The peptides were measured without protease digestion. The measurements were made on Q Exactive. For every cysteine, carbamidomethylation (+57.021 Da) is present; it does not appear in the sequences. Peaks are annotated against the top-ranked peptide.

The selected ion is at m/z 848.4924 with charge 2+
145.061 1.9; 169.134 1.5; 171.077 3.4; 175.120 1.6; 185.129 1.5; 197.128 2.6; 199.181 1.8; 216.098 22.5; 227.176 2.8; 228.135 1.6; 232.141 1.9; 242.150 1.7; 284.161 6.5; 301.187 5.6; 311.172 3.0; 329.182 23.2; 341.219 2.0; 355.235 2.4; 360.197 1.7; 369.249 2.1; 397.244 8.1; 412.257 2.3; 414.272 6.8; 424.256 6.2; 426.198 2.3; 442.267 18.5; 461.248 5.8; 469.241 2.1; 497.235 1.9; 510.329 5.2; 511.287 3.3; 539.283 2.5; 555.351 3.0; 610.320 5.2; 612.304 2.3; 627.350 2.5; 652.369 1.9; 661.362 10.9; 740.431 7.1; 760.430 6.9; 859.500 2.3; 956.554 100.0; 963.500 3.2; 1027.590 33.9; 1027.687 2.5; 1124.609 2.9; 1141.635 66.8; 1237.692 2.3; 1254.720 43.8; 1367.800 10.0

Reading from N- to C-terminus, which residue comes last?
That is arginine (R).

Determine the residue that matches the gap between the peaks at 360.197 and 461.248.
The gap comes to 101.051. The residue that fits is threonine (T), residue mass 101.048.

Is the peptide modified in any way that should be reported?
No modifications to list.

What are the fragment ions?
145.061 is b2+, 169.134 is internal-PV-CO, 175.120 is y1+, 185.129 is internal-AL, 197.128 is internal-PV, 199.181 is internal-LL-CO, 216.098 is b3+, 227.176 is internal-LL, 228.135 is internal-LN, 232.141 is y2+, 242.150 is internal-GAL, 301.187 is a4+, 311.172 is b4-H2O+, 329.182 is b4+, 341.219 is internal-LLN, 355.235 is internal-GALL, 360.197 is y3+, 412.257 is internal-LLNA, 414.272 is a5+, 424.256 is b5-H2O+, 442.267 is b5+, 461.248 is y4+, 555.351 is b6+, 652.369 is b7-NH3+, 661.362 is y6+, 740.431 is b8+, 760.430 is y7+, 859.500 is y8+, 956.554 is y9+, 1027.590 is y10+, 1124.609 is y11-NH3+, 1141.635 is y11+, 1237.692 is y12-NH3+, 1254.720 is y12+, 1367.800 is y13+

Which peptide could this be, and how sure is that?
SGALLLNAPVVSITQGR [very strong, 99%]

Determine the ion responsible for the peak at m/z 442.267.
m/z 442.267 is assigned as b5+, that is, the first 5 residues (SGALL), charge 1+.